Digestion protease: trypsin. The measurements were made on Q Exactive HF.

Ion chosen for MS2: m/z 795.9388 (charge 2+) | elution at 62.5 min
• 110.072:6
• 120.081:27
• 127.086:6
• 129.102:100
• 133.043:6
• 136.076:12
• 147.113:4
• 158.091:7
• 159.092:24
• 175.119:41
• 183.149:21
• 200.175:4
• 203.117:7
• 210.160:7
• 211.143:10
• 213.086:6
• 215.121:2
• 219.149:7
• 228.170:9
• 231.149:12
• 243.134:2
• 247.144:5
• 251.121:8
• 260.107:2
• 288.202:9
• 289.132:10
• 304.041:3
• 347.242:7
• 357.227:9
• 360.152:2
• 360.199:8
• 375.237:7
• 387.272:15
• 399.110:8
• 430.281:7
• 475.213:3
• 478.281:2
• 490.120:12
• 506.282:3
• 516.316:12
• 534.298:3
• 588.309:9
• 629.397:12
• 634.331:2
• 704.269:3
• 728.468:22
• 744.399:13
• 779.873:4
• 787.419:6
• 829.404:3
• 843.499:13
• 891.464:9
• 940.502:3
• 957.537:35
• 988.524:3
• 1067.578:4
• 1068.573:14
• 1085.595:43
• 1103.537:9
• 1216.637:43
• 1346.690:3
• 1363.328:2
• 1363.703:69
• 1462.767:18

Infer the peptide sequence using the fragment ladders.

Precursor (2+) at m/z 795.9388: neutral mass 1589.863 Da.

y ladder, starting at 19.018 for water plus a proton, read from the C-terminus:
y1 175.119: +156.101 = R
y2 288.202: +113.083 = L/I
y3 387.272: +99.070 = V
y4 516.316: +129.044 = E
y5 629.397: +113.081 = L/I
y6 728.468: +99.071 = V
y7 843.499: +115.031 = D
y8 957.537: +114.038 = N
y9 1085.595: +128.058 = Q
y10 1216.637: +131.042 = M
y11 1363.703: +147.066 = F
y12 1462.767: +99.064 = V
From the final y ion to the whole peptide (MH+): 128.10 = K

b ions: N-terminus first, starting mass one proton (1.007):
b2 228.170: +227.163 = a mass that would fit K + V
b3 375.237: +147.067 = F
b4 506.282: +131.045 = M
b5 634.331: +128.049 = Q

The peptide in the match is KVFMQNDVIEVLR, at 1589.860 Da by calculation. The steps do not tell L from I, so the letters chosen there are not shown by the ladders.

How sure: very high
Fragment assignments:
  175.119 y1 +R
  288.202 y2 +L
  387.272 y3 +V
  516.316 y4 +E
  629.397 y5 +I
  728.468 y6 +V
  843.499 y7 +D
  957.537 y8 +N
  1085.595 y9 +Q
  1216.637 y10 +M
  1363.703 y11 +F
  1462.767 y12 +V
  228.170 b2 +KV
  375.237 b3 +F
  506.282 b4 +M
  634.331 b5 +Q
  158.091 y1-NH3
  940.502 y8-NH3
  1067.578 y9-H2O
  1068.573 y9-NH3
  534.298 y9-H2O 2+
  1346.690 y11-NH3
  210.160 b2-H2O
  211.143 b2-NH3
  357.227 b3-H2O
  200.175 a2
  347.242 a3
  787.419 parent-NH3 2+
  219.149 internal-VF-CO
  243.134 internal-IE
  247.144 internal-VF
  260.107 internal-MQ
  120.081 imm F